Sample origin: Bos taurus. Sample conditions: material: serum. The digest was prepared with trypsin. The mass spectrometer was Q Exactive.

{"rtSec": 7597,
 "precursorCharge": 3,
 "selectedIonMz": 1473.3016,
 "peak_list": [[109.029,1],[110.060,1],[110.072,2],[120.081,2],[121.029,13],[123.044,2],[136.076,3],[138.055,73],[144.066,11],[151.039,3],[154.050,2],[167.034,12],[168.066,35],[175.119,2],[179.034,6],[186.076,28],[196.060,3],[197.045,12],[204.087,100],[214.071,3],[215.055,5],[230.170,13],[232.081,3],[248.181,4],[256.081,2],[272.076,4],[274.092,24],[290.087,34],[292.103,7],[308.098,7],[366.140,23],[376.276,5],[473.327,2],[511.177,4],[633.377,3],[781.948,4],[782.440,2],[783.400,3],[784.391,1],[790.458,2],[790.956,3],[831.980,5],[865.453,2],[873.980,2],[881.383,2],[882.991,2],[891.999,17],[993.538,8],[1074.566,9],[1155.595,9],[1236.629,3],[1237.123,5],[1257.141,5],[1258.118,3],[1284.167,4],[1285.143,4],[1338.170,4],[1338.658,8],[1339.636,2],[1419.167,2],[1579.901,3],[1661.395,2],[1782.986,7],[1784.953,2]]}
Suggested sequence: [+229.1629]-FN[+2835.9684]LTEIQEK[+229.1629] isolated at M+2
Match probability: 90%
Mods: a TMT 6/10/11-plex tag on the N-terminus, an N-glycan of composition HexNAc4Hex7NeuAc2NeuGc1 on N2 and a TMT 6/10/11-plex tag on K9 | Intensity explained: 75% | Bonds covered: 2 of 8 | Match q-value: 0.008 | Order not shown by the fragments: F1-I6, Q7-E8
Annotation: 376.276 y1; 633.377 y3; 138.055 HexNAc fragment oxonium; 144.066 HexNAc fragment oxonium; 168.066 HexNAc-2H2O oxonium; 186.076 HexNAc-H2O oxonium; 204.087 HexNAc oxonium; 274.092 NeuAc-H2O oxonium; 290.087 NeuGc-H2O oxonium; 292.103 NeuAc oxonium; 308.098 NeuGc oxonium; 366.140 HexHexNAc oxonium; 790.458 Y0²⁺; 891.999 Y1²⁺; 993.538 Y2²⁺; 1074.566 Y3²⁺; 1155.595 Y4²⁺; 1236.629 Y5²⁺; 1579.901 Y0; 1782.986 Y1; 120.081 immonium F; 230.170 intact tag; 790.956 Y0²⁺+i; 1237.123 Y5²⁺+i